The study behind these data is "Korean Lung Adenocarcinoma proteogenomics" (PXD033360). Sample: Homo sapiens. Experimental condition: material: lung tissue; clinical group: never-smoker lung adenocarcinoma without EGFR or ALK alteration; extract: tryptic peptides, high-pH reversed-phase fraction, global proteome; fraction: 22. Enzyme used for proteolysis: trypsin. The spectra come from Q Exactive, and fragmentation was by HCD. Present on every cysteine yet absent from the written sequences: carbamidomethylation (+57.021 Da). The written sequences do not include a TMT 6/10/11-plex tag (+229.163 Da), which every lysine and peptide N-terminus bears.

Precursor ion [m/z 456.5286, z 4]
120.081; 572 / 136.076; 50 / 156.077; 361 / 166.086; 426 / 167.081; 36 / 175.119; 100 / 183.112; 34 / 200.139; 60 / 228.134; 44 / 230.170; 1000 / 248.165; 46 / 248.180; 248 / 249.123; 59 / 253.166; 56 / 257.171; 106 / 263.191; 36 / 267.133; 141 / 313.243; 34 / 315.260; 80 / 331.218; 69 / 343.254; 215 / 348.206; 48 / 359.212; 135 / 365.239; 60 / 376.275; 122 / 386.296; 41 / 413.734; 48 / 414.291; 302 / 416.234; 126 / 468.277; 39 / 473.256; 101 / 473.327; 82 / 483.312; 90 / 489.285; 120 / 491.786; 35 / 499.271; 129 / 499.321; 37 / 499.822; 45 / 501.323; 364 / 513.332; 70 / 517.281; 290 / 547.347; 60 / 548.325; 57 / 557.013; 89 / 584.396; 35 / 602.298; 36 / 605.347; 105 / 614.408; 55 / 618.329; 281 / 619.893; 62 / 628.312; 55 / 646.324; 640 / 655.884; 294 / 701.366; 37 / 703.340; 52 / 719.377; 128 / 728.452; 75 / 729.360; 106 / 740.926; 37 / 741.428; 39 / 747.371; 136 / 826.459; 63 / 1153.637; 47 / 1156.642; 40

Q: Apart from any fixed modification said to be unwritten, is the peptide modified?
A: The answer is no.

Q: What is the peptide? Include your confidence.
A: LASLNLRPTDKH [99%]

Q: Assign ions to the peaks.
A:
intact tag: 230.17
b3: 501.32
y1: 156.08
b2: 414.29
b10^2+: 655.88
b1: 343.25
y2^2+: 257.17
y8^2+: 605.35
b3-H2O: 483.31
a3: 473.33
a1: 315.26
b5: 728.45
y2: 513.33
y5: 826.46
y7^2+: 548.33
b4: 614.41
y5^2+: 413.73
b7^2+ isotope: 499.82
a2: 386.30
y11^2+ isotope: 741.43
b7^2+: 499.32
y11^2+: 740.93
y6^2+: 491.79